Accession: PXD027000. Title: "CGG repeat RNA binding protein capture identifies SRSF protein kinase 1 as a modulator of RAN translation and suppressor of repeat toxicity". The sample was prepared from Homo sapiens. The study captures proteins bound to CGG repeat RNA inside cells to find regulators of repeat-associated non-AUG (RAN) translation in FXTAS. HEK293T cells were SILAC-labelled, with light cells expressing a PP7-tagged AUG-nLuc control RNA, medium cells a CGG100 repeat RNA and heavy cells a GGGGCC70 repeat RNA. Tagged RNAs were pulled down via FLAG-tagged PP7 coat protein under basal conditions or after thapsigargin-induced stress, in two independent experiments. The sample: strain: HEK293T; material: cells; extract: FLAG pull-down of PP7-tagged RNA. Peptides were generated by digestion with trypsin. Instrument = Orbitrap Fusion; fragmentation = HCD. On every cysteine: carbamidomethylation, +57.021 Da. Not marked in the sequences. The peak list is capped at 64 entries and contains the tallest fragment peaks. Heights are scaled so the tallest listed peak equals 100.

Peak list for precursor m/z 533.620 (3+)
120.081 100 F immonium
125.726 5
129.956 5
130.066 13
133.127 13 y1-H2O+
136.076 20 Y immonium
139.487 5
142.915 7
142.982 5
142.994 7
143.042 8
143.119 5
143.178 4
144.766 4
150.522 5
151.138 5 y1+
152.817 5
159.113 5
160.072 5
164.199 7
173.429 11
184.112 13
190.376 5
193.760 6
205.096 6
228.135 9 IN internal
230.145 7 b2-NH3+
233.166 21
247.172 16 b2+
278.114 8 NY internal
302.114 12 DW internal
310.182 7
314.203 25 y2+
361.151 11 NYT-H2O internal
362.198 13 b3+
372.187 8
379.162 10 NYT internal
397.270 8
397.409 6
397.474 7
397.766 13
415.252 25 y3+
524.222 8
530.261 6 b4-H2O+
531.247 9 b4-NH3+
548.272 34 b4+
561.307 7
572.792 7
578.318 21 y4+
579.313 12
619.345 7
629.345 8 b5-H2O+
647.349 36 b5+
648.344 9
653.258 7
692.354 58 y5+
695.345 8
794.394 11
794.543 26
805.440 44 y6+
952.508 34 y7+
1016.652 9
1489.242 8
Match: NK[Label:2H(4)]DWVFINYTYK[Label:2H(4)] - 0.99
Chemical formula: C77H99[2H]8N17O20; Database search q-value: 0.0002; Protein match: Serine/threonine-protein kinase 38 (STK38, Q15208); Residues: 435-446; Organism: Homo sapiens; Measured neutral mass: 1597.838 Da